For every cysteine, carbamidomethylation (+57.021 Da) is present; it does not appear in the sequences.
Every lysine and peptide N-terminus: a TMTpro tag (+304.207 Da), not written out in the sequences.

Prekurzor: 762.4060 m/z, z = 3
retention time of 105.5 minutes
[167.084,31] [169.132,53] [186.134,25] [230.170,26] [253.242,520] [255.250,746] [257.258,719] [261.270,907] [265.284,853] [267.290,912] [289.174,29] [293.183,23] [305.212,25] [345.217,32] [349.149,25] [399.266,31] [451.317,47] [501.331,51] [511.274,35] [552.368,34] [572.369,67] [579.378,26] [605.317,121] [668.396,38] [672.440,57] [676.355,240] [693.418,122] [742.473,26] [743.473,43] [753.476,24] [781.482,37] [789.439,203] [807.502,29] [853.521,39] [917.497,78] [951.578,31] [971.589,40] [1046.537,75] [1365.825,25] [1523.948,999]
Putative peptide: GDGAALQEMTSNINQK (probable, 90%)
Monoisotopic mass: 2284.1978 Da
Precursor mass error: -0.7 ppm
Bond coverage: 8 of 15
Neutral mass: 2284.196 Da
Interpreted peaks: [(451.317, "y1"), (579.378, "y2"), (693.418, "y3"), (605.317, "b4"), (676.355, "b5"), (789.439, "b6"), (917.497, "b7"), (1046.537, "b8"), (305.212, "cleaved tag")]

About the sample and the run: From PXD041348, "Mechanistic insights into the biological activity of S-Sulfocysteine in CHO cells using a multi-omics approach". Sample species: Cricetulus griseus. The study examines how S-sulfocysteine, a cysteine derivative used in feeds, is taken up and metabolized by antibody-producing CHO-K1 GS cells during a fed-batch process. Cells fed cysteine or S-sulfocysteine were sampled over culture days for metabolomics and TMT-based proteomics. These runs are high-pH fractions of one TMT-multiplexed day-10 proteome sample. The sample: run type: fraction series; strain: CHO-K1 GS; material: cells; extract: tryptic peptides, high pH reversed-phase fraction; fraction: fraction 3. The sample was digested using trypsin. The peptides were measured on timsTOF Pro.